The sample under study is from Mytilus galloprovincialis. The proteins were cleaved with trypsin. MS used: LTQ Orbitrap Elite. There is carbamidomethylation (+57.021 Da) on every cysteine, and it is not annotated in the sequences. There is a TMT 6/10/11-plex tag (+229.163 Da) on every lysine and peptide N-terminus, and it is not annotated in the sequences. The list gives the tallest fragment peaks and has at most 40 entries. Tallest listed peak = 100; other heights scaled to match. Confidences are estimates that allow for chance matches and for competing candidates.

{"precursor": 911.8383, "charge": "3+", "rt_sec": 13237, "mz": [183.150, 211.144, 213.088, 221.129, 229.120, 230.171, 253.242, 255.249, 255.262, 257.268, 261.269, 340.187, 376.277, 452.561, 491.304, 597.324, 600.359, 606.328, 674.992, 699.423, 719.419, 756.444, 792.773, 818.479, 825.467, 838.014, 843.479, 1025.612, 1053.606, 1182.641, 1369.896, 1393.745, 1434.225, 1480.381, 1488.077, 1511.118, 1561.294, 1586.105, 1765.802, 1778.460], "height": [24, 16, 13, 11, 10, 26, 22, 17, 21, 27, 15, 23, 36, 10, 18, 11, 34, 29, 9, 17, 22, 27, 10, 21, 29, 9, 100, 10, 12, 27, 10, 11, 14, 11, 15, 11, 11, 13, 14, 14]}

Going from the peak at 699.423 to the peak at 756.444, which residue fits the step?
The spacing of 57.021 matches glycine (G), whose residue mass is 57.021.

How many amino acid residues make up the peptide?
Peptide length = 21 residues.

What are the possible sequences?
EIQVGSPLEVETFVSAVIDDK (0.99)

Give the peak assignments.
mz,ion
183.150,internal PL-CO
211.144,internal PL
229.120,internal EV
230.171,whole tag
340.187,internal PLE
376.277,y1+
491.304,y2+
600.359,b3+
606.328,y3+
699.423,b4+
719.419,y4+
756.444,b5+
818.479,y5+
825.467,b6-H2O+
843.479,b6+
1025.612,a8+
1053.606,b8+
1182.641,b9+
1393.745,b11-NH3+

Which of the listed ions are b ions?
b3, b4, b5, b6, b8 and b9.

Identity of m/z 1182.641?
Ion b9+ is the peak at m/z 1182.641: the first 9 residues (EIQVGSPLE), charge 1+.

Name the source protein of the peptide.
Multifunctional fusion protein (MGAL_10B087432, A0A8B6HF71), residues 382 to 402.